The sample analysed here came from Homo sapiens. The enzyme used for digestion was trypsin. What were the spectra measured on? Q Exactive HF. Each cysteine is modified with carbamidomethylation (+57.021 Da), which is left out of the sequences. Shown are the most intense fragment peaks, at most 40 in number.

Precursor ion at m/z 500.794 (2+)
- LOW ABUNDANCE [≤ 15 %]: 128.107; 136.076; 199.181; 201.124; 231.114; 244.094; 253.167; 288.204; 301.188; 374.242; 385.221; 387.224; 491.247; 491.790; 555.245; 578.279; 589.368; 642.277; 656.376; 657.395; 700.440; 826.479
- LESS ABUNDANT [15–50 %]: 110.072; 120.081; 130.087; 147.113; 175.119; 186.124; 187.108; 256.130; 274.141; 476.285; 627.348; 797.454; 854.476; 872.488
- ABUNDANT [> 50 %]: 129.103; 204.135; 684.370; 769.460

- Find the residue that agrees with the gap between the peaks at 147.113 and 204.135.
  The spacing of 57.022 matches glycine (G), whose residue mass is 57.021.

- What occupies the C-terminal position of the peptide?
  K = lysine.

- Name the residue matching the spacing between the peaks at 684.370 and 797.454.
  The gap comes to 113.084. The residue that fits is leucine or isoleucine (L/I), residue mass 113.084.

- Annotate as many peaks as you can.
  y1-H2O = 129.10, y1-NH3 = 130.09, y1 = 147.11, y2-H2O = 186.12, y2-NH3 = 187.11, y2 = 204.14, b2-NH3 = 253.17, y4 = 374.24, b3 = 385.22, precursor-H2O^2 = 491.79, b5 = 627.35, a6 = 656.38, b6 = 684.37, a7 = 769.46, b7 = 797.45, a8 = 826.48, b8 = 854.48

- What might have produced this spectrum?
  1. LRDLEGIGK, probability 0.99

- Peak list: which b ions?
  b3, b5, b6, b7 and b8.

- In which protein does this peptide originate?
  Dystonin (DST, Q03001), residues 1282 to 1290.

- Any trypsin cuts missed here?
  1, namely after R2.

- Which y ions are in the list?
  y1, y2 and y4.